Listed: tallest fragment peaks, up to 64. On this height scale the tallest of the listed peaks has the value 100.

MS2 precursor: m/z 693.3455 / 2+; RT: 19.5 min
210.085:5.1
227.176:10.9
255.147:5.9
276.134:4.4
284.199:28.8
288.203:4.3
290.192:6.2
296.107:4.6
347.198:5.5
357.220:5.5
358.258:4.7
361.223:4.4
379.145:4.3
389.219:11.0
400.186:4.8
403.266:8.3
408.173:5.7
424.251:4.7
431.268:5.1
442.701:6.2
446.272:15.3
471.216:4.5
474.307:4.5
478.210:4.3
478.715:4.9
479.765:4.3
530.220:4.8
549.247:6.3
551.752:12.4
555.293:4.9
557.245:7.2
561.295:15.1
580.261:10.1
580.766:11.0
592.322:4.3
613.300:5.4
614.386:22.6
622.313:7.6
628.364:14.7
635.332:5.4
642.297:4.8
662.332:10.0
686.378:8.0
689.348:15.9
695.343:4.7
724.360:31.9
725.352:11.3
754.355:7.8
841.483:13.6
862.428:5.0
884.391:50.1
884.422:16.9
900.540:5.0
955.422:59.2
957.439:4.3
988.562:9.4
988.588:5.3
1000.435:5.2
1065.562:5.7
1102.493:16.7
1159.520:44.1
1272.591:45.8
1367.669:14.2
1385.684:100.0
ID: ILGFAC[Carbamidomethyl]YDVTAR
Estimated confidence: firm
Modified residues: carbamidomethylation on C6
Chemical formula: C62H96N16O18S
Monoisotopic mass: 1384.6809 Da
Mass error: -3.2 ppm
Explained intensity: 64%
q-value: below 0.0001
Source protein: N-acetyltransferase domain-containing protein (Amuc_0249, B2UME3)
Protein positions: 75-86
Measured neutral mass: 1384.676 Da
What each peak is:
b2	227.176
internal GFA	276.134
b3	284.199
y3	347.198
internal FAC[Carbamidomethyl]	379.145
internal LGFA	389.219
a4	403.266
b4	431.268
y7++	442.701
y4	446.272
y8++	478.210
y8++ 13C	478.715
y9++	551.752
y5	561.295
y10++	580.261
y10++ 13C	580.766
b6	662.332
y6	724.360
y7	884.391
y8	955.422
y9	1102.493
y10	1159.520
y11	1272.591
p	1385.684

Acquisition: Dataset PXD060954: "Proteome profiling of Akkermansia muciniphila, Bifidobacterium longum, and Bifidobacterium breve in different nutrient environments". The sample was obtained from Akkermansia muciniphila ATCC BAA-835. Sample details: strain: ATCC BAA-835; treatment: monoculture; medium: BHI base medium; material: cell pellet; time: 24 h. Digest: trypsin. The experiment used timsTOF Pro as its mass spectrometer.